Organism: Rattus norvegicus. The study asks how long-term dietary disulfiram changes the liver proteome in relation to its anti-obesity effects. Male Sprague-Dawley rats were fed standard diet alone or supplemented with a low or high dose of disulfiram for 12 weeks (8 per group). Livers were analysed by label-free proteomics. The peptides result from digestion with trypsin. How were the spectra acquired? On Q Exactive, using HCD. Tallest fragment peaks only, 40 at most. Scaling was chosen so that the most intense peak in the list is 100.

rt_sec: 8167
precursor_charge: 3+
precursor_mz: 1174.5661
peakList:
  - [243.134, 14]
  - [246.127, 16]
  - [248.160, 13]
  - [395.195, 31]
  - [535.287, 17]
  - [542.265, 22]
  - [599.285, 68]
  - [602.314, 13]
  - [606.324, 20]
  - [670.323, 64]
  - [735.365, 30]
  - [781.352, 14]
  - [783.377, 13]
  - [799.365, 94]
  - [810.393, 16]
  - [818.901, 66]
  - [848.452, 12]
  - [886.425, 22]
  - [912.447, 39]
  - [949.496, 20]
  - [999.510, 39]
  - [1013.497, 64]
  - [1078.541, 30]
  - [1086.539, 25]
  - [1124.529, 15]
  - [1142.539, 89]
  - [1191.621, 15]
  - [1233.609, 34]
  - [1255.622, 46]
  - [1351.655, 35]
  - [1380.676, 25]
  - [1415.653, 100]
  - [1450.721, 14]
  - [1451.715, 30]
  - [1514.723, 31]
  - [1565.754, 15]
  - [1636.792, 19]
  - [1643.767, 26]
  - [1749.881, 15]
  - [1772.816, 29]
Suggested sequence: AKLDNNTELSFFANALEEVC[Carbamidomethyl]IETIEAGFM[Oxidation]TK, confident
Elemental formula: C154H241N37O53S2
Calculated mass: 3520.6742 Da
Mass error: +0.6 ppm
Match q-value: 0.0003
Source protein: Isocitrate dehydrogenase [NADP] cytoplasmic (Idh1, P41562)
Neutral mass: 3520.676 Da
Residues the ladder does not order: A1-E8, T30-K31
Annotation: 243.134 [int. EL], 248.160 [y2], 395.195 [y3], 535.287 [y5-CH4SO], 542.265 [y4], 599.285 [y5], 606.324 [y6-CH4SO], 670.323 [y6], 735.365 [y7-CH4SO], 781.352 [y7-H2O], 783.377 [b14 2+], 799.365 [y7], 810.393 [b15-NH3 2+], 818.901 [b15 2+], 848.452 [y8-CH4SO], 886.425 [b8], 912.447 [y8], 949.496 [y9-CH4SO], 999.510 [b9], 1013.497 [y9], 1078.541 [y10-CH4SO], 1086.539 [b10], 1124.529 [y10-H2O], 1142.539 [y10], 1191.621 [y11-CH4SO], 1233.609 [b11], 1255.622 [y11], 1351.655 [y12-CH4SO], 1380.676 [b12], 1415.653 [y12], 1450.721 [y13-CH4SO], 1451.715 [b13], 1514.723 [y13], 1565.754 [b14], 1636.792 [b15], 1643.767 [y14], 1749.881 [b16], 1772.816 [y15]